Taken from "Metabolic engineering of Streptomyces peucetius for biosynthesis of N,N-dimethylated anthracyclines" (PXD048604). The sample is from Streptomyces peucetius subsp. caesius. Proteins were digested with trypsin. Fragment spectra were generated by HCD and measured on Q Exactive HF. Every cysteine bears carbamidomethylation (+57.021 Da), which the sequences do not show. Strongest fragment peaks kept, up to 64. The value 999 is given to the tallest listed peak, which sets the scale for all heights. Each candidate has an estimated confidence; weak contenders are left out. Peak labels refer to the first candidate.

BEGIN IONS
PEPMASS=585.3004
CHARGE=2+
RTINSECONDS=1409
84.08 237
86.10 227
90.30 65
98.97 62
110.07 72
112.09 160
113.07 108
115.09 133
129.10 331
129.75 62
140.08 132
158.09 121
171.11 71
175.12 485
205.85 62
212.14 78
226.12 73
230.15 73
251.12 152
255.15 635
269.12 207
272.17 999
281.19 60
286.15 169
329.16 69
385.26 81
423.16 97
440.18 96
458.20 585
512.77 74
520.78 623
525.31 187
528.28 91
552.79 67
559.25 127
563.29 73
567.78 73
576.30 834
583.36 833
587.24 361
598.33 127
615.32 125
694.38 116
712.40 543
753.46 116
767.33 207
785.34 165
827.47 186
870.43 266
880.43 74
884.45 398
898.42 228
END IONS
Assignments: 175.12 (y1), 272.17 (y2), 385.26 (y3), 583.36 (y5), 712.40 (y6), 884.45 (y8), 520.78 (y9^2), 286.15 (b2), 458.20 (b4), 587.24 (b5), 785.34 (b7), 898.42 (b8), 158.09 (y1-NH3), 255.15 (y2-NH3), 694.38 (y6-H2O), 269.12 (b2-NH3), 767.33 (b7-H2O), 559.25 (a5), 870.43 (a8), 576.30 (parent-H2O^2), 329.16 (int. RGD), 86.10 (L/I immonium), 112.09 (R-NH3 immonium)
Assignment: ERGDEPTIPR (prob. 99%)
Share of listed intensity explained: 73%
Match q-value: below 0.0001
Order not shown by the fragments: G3-D4, P6-T7